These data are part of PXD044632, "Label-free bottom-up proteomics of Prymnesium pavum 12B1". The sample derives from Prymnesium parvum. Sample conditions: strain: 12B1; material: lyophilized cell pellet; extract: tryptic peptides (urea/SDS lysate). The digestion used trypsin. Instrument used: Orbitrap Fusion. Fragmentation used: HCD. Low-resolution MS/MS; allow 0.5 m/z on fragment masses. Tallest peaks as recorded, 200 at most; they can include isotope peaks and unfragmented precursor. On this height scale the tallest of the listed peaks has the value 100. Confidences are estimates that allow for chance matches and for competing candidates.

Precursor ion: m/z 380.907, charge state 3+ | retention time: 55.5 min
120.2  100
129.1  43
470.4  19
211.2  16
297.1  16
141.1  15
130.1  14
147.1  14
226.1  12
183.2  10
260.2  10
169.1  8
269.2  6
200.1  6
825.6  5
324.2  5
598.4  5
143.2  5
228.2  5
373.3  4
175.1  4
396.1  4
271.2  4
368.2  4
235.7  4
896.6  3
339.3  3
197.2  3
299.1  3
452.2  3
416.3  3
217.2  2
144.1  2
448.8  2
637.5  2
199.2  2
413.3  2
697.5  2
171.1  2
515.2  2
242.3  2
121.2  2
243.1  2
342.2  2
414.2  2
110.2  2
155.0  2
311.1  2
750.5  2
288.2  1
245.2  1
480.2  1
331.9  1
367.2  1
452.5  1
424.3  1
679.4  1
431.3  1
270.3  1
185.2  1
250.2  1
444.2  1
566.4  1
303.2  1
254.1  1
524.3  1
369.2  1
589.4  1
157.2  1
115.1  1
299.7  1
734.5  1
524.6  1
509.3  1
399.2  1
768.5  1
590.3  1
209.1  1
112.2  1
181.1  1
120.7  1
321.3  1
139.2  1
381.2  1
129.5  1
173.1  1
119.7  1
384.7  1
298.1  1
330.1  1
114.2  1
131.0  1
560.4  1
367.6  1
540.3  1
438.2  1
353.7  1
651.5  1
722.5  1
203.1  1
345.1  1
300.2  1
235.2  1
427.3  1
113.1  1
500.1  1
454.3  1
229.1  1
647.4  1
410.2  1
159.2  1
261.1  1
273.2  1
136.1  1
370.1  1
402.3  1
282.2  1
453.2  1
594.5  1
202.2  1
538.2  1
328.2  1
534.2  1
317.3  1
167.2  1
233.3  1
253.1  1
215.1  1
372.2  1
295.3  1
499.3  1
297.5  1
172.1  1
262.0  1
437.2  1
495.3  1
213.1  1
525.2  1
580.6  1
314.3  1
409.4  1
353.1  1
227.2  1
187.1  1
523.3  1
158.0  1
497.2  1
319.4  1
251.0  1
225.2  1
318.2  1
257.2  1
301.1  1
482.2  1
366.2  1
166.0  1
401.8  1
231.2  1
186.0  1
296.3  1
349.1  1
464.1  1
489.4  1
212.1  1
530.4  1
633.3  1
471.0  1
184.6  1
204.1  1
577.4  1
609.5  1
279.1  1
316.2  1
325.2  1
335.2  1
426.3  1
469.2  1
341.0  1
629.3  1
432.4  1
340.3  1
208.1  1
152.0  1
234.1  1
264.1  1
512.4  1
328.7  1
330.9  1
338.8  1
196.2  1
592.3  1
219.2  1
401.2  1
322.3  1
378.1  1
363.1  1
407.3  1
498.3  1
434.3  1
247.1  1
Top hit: FPAGAVKPLIK 99%
Molecular formula: C56H93N13O12
Explained intensity: 42%
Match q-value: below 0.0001
Precursor neutral mass: 1139.699 Da
Peak labels: 120.2 (imm. F), 129.1 (y1-H2O), 470.4 (y4), 147.1 (y1), 260.2 (y2), 825.6 (y8), 598.4 (y5), 235.7 (y4²⁺), 896.6 (y9), 217.2 (a2), 448.8 (y9²⁺), 413.3 (y8²⁺), 697.5 (y6)